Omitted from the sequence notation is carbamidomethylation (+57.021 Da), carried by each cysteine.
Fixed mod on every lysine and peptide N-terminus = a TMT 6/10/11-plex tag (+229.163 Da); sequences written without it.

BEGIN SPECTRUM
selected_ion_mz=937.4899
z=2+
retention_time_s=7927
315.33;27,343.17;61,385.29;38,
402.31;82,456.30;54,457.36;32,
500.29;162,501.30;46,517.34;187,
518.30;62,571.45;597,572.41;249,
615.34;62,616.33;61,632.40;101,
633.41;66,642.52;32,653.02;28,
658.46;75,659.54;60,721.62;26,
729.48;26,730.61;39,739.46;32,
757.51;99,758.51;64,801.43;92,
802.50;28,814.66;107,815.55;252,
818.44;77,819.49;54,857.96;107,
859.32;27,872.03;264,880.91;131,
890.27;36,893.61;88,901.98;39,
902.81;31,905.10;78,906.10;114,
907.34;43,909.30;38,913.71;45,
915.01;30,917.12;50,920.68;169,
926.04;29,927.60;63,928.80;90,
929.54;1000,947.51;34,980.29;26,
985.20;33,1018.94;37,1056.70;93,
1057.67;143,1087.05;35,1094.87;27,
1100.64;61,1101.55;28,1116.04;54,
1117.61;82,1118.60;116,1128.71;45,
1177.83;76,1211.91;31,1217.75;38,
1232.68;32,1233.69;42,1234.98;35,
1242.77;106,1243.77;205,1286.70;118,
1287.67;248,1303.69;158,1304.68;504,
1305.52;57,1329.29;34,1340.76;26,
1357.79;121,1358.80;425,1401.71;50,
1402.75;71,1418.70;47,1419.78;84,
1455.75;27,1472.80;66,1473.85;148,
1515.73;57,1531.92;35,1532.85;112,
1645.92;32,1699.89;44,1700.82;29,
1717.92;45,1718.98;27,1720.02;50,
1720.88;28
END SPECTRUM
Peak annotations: y3 = 402.31, y4 = 517.34, y5 = 632.40, y7 = 818.44, y8 = 947.51, y10 = 1117.61, y12 = 1303.69, y13 = 1418.70, y14 = 1531.92, b2 = 456.30, b3 = 571.45, b4 = 658.46, b5 = 757.51, b6 = 814.66, b7 = 927.60, b8 = 1056.70, b10 = 1242.77, b11 = 1357.79, b12 = 1472.80, y3-NH3 = 385.29, y4-NH3 = 500.29, y5-NH3 = 615.34, y7-NH3 = 801.43, y10-NH3 = 1100.64, y12-NH3 = 1286.70, y13-NH3 = 1401.71, b5-H2O = 739.46, a1 = 315.33, prec-H2O^2 = 928.80, y4-NH3+i = 501.30, y4+i = 518.30, b3+i = 572.41, b5+i = 758.51, y7-NH3+i = 802.50, y10-NH3+i = 1101.55
Ranking: {"ILDSVGIEADDDRLN": "near certain, 99%"}
Molecular formula: C76[13C]4H133N20[15N]O30
Monoisotopic mass: 1872.9632 Da
Bonds covered: 11 of 14
Taxon: Homo sapiens
Measured neutral mass: 1872.965 Da
Order not fixed by the main ion series: A9-D10, R13-N15

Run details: The sample was sourced from Homo sapiens. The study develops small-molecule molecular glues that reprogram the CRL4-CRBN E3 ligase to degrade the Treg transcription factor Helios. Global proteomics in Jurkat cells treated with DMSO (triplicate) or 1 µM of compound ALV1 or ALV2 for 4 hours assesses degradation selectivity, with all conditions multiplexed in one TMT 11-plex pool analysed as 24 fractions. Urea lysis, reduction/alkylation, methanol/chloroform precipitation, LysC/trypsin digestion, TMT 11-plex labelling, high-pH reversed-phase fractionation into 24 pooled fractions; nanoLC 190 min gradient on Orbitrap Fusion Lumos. Sample conditions: run type: fraction series; strain: Jurkat; material: cells; health: T-cell acute lymphoblastic leukemia cell line; time: 4 hours; tmt channels: vehicle (DMSO) x3, ALV1 1 µM, ALV2 1 µM; fraction: 12. Digested with trypsin. Acquired on Orbitrap Fusion Lumos with CID. The fragment scans are low resolution (about ±0.5 m/z).